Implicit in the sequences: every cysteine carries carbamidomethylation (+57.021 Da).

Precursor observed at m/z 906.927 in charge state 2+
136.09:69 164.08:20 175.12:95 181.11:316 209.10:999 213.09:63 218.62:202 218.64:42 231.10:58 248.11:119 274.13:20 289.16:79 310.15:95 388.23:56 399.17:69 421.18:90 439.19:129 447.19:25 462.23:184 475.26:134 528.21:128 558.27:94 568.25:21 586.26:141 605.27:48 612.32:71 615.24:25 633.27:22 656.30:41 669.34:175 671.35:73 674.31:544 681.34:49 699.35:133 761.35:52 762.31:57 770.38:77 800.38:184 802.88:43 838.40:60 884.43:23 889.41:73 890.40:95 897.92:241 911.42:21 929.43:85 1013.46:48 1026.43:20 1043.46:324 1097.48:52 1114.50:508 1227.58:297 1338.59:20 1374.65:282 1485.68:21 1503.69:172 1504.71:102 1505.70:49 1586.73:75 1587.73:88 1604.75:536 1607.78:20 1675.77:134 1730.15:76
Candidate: HATEFLANEMGHSVNR (confident, 99%)
Modified residues: none | Chemical formula: C76H117N25O25S | Calculated mass: 1811.8373 Da | Explained intensity: 75% | Stretches of unproven order: none
Ions assigned:
136.09 69 ?
164.08 20 ?
175.12 95 y1
181.11 316 a2
209.10 999 b2
213.09 63 TE-H2O internal
218.62 202 ?
218.64 42 ?
231.10 58 TE internal
248.11 119 ?
274.13 20 ?
289.16 79 y2
310.15 95 b3
388.23 56 y3
399.17 69 ?
421.18 90 b4-H2O
439.19 129 b4
447.19 25 ?
462.23 184 ?
475.26 134 y4
528.21 128 ?
558.27 94 a5
568.25 21 b5-H2O
586.26 141 b5
605.27 48 ?
612.32 71 y5
615.24 25 ?
633.27 22 ?
656.30 41 ?
669.34 175 y6
671.35 73 a6
674.31 544 ?
681.34 49 b6-H2O
699.35 133 b6
761.35 52 ?
762.31 57 ?
770.38 77 b7
800.38 184 y7
802.88 43 y14 2+
838.40 60 y15 2+
884.43 23 b8
889.41 73 ?
890.40 95 ?
897.92 241 parent-H2O 2+
911.42 21 y8-H2O
929.43 85 y8
1013.46 48 b9
1026.43 20 y9-NH3
1043.46 324 y9
1097.48 52 y10-NH3
1114.50 508 y10
1227.58 297 y11
1338.59 20 b12
1374.65 282 y12
1485.68 21 y13-H2O
1503.69 172 y13
1504.71 102 ?
1505.70 49 ?
1586.73 75 y14-H2O
1587.73 88 y14-NH3
1604.75 536 y14
1607.78 20 ?
1675.77 134 y15
1730.15 76 ?

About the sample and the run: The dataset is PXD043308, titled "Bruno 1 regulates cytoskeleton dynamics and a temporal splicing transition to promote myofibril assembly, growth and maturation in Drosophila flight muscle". The material is from Drosophila melanogaster. Experimental condition: material: flight muscle. Enzyme: trypsin. Instrument: Q Exactive HF, HCD.